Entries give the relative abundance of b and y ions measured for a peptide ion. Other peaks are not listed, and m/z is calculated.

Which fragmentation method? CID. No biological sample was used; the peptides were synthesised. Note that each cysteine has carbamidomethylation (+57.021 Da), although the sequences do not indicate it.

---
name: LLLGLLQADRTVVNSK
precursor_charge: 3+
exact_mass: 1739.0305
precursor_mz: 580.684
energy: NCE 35
peak_mz: [227.175, 234.145, 273.666, 324.190, 340.259, 348.188, 397.281, 402.240, 447.256, 459.754, 495.272, 510.365, 546.325, 547.340, 559.302, 597.864, 615.844, 623.449, 647.372, 647.398, 672.386, 696.932, 700.896, 751.508, 753.954, 757.438, 797.470, 803.473, 813.981, 822.545, 918.500, 937.572, 989.537, 1093.673, 1194.720, 1293.789]
intensity: [7, 1, 1, 1, 2, 1, 1, 1, 4, 2, 2, 2, 1, 2, 4, 1, 11, 1, 5, 5, 4, 1, 29, 1, 1, 100, 1, 1, 4, 1, 1, 1, 1, 1, 1, 1]
ion: ["b2", "y2", "y5++", "y6++", "b3", "y3", "b4", "y7++", "y4", "y8++", "y9++", "b5", "y5", "b10++", "y10++", "b11++", "y11++", "b6", "y6", "b12++", "y12++", "b13++", "y13++", "b7", "b14++", "y14++", "b15++", "y7", "y15++", "b8", "y8", "b9", "y9", "b10", "b11", "b12"]

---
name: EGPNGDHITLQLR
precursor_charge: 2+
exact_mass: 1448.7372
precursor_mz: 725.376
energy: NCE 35
peak_mz: [284.124, 288.203, 354.141, 372.242, 398.167, 416.262, 440.772, 455.188, 461.207, 498.285, 517.749, 526.796, 529.346, 570.215, 581.778, 630.393, 632.344, 638.320, 660.855, 743.477, 820.358, 880.536, 921.406, 995.563, 1034.490, 1052.585, 1162.549, 1166.628, 1263.680, 1275.633]
intensity: [1, 7, 1, 1, 2, 21, 12, 1, 1, 1, 2, 9, 22, 6, 1, 79, 44, 4, 100, 35, 22, 52, 6, 11, 10, 18, 5, 4, 1, 6]
ion: ["b3", "y2", "b7++", "y6++", "b4", "y3", "y7++", "b5", "b9++", "y8++", "b10++", "y9++", "y4", "b6", "b11++", "y5", "y11++", "b12++", "y12++", "y6", "b8", "y7", "b9", "y8", "b10", "y9", "b11", "y10", "y11", "b12"]

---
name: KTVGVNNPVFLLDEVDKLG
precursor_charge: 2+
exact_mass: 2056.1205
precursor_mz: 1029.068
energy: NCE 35
peak_mz: [317.218, 329.218, 386.240, 432.245, 455.261, 485.308, 501.279, 528.795, 531.314, 585.338, 599.351, 624.348, 660.356, 699.393, 713.394, 763.914, 775.383, 810.447, 813.448, 836.451, 870.962, 888.467, 909.515, 914.496, 935.009, 965.020, 991.552, 1001.551, 1056.584, 1148.620, 1169.668, 1247.688, 1282.752, 1344.741, 1397.779, 1458.784, 1526.821, 1572.827, 1625.890, 1671.895, 1728.917, 1740.917, 1827.985, 1869.012, 1929.033]
intensity: [4, 1, 1, 5, 1, 7, 1, 1, 3, 5, 5, 1, 11, 3, 13, 3, 10, 3, 10, 1, 2, 10, 20, 7, 3, 3, 100, 13, 15, 15, 20, 2, 20, 20, 19, 6, 7, 9, 11, 1, 5, 12, 2, 1, 1]
ion: ["y3", "b3", "b4", "y4", "b9++", "b5", "y9++", "b10++", "y5", "b11++", "b6", "y11++", "y6", "b13++", "b7", "b14++", "y7", "b8", "b15++", "y15++", "b16++", "y8", "b9", "y17++", "b17++", "y18++", "b18++", "y9", "b10", "y10", "b11", "y11", "b12", "y12", "b13", "y13", "b14", "y14", "b15", "y15", "y16", "b16", "y17", "b17", "y18"]

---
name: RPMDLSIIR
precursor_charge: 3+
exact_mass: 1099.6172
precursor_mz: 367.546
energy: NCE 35
peak_mz: [127.584, 175.119, 193.104, 201.147, 244.663, 254.161, 288.203, 301.205, 307.160, 350.676, 358.719, 385.202, 401.287, 407.218, 424.239, 463.760, 472.765, 488.319, 500.229, 601.403, 613.313, 700.345, 716.430, 813.429]
intensity: [1, 7, 2, 27, 49, 15, 84, 17, 60, 100, 93, 9, 65, 33, 23, 5, 5, 75, 34, 2, 31, 15, 1, 2]
ion: ["b2++", "y1", "b3++", "y3++", "y4++", "b2", "y2", "y5++", "b5++", "b6++", "y6++", "b3", "y3", "b7++", "y7++", "b8++", "y8++", "y4", "b4", "y5", "b5", "b6", "y6", "b7"]

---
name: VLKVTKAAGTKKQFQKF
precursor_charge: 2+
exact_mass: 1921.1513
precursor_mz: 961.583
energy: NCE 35
peak_mz: [294.181, 341.255, 406.274, 422.240, 440.323, 541.371, 556.317, 569.308, 591.835, 627.354, 669.466, 677.432, 691.401, 697.367, 740.503, 741.925, 750.967, 791.459, 811.540, 814.996, 825.462, 855.507, 868.561, 879.043, 912.049, 953.557, 969.609, 1054.604, 1097.704, 1111.626, 1182.663, 1225.799, 1253.700, 1353.858, 1381.795, 1482.843, 1500.926, 1581.911, 1628.985, 1710.006]
intensity: [1, 1, 1, 4, 10, 5, 1, 4, 1, 1, 5, 1, 1, 4, 9, 3, 3, 3, 11, 35, 8, 9, 3, 100, 2, 4, 2, 5, 10, 18, 15, 13, 22, 5, 6, 12, 7, 3, 4, 1]
ion: ["y2", "b3", "b8++", "y3", "b4", "b5", "y9++", "y4", "y10++", "y11++", "b6", "b13++", "y12++", "y5", "b7", "y13++", "b14++", "y14++", "b8", "b15++", "y6", "y15++", "b9", "b16++", "y16++", "y7", "b10", "y8", "b11", "y9", "y10", "b12", "y11", "b13", "y12", "y13", "b14", "y14", "b15", "y15"]